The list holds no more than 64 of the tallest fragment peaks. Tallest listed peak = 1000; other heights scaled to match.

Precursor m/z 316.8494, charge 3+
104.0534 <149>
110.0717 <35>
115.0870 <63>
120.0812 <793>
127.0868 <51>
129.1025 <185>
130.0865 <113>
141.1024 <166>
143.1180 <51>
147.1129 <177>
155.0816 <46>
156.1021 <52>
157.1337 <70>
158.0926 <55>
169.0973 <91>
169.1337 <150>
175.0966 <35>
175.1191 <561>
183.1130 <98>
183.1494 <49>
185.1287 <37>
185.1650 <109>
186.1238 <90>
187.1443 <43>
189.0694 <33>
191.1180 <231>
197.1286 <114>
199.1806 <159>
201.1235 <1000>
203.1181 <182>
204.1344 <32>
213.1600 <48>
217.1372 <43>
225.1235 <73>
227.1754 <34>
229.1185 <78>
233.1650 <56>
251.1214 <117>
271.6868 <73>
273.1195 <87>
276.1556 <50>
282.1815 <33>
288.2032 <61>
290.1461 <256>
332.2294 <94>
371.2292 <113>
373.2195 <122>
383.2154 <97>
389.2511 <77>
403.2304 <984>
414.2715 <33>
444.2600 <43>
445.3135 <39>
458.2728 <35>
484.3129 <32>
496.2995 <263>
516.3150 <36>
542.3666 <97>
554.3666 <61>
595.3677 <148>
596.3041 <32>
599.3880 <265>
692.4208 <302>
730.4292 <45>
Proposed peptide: AFMGPLK[Carbamidomethyl]K (75%)
Matched peaks:
147.1129 → y1
332.2294 → y2
445.3135 → y3
542.3666 → y4
271.6868 → y4^2+
599.3880 → y5
730.4292 → y6
129.1025 → y1-18
130.0865 → y1-17
191.1180 → a2
104.0534 → M immonium
120.0812 → F immonium

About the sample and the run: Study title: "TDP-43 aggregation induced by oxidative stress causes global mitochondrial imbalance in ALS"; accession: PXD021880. Sampled organism(s): Mus musculus. enzyme=trypsin. Mass spectrometer: Q Exactive HF. Where isotope peaks gave a fragment's charge, it was converted to its singly charged m/z.